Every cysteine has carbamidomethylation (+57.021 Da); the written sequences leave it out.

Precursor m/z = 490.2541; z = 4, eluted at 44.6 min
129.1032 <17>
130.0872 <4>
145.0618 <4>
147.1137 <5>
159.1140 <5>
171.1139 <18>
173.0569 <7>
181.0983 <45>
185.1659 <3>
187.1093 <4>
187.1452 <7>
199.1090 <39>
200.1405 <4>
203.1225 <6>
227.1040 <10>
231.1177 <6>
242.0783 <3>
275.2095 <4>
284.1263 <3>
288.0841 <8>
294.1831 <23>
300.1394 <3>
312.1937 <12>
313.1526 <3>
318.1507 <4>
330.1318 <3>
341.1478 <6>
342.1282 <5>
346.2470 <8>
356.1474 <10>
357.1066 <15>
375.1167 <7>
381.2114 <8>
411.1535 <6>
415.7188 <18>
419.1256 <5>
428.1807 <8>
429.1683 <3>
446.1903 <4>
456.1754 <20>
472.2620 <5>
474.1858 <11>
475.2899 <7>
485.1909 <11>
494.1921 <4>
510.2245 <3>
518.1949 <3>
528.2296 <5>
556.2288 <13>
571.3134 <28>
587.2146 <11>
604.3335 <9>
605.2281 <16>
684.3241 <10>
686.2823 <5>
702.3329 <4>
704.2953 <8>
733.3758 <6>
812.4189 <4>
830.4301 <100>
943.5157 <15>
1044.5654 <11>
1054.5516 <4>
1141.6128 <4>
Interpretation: DGDSVMVLPTIPEEEAKK
Posterior probability: 0.99
Alternative assignments: none close
Formula: C84H140N20O31S; Mass error: +8.1 ppm; Matched intensity: 89%; Cleavages seen: 16 of 17; Protein match: Peroxiredoxin-6 (PRDX6, P30041); Species: Homo sapiens; Precursor neutral mass: 1956.987 Da; Residues the ladder does not order: D1-G2
Peak identities: y_1-H2O = 129.1032 | y_1-NH3 = 130.0872 | a_2 = 145.0618 | y_1 = 147.1137 | internal-SV-CO = 159.1140 | internal-PT-CO = 171.1139 | b_2 = 173.0569 | internal-PT-H2O = 181.0983 | internal-SV = 187.1093 | internal-PT = 199.1090 | internal-AK = 200.1405 | internal-VM-CO = 203.1225 | internal-PE = 227.1040 | internal-VM = 231.1177 | y_2 = 275.2095 | b_3 = 288.0841 | internal-LPT-H2O = 294.1831 | internal-SVM-H2O = 300.1394 | internal-LPT = 312.1937 | internal-SVM = 318.1507 | internal-EEA = 330.1318 | y_3 = 346.2470 | internal-PEE = 356.1474 | b_4-H2O = 357.1066 | b_4 = 375.1167 | y_10^3 = 381.2114 | y_7^2 = 415.7188 | a_5 = 446.1903 | b_5-H2O = 456.1754 | y_8^2 = 472.2620 | b_5 = 474.1858 | y_4 = 475.2899 | internal-PEEE = 485.1909 | internal-PEEEA = 556.2288 | y_10^2 = 571.3134 | b_6-H2O = 587.2146 | y_5 = 604.3335 | b_6 = 605.2281 | internal-PEEEAK = 684.3241 | b_7-H2O = 686.2823 | b_7 = 704.2953 | y_6 = 733.3758 | y_7-H2O = 812.4189 | y_7 = 830.4301 | y_8 = 943.5157 | y_9 = 1044.5654 | y_10 = 1141.6128

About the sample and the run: Origin (species): Homo sapiens. Cleavage enzyme: trypsin. Fragmentation mode: HCD.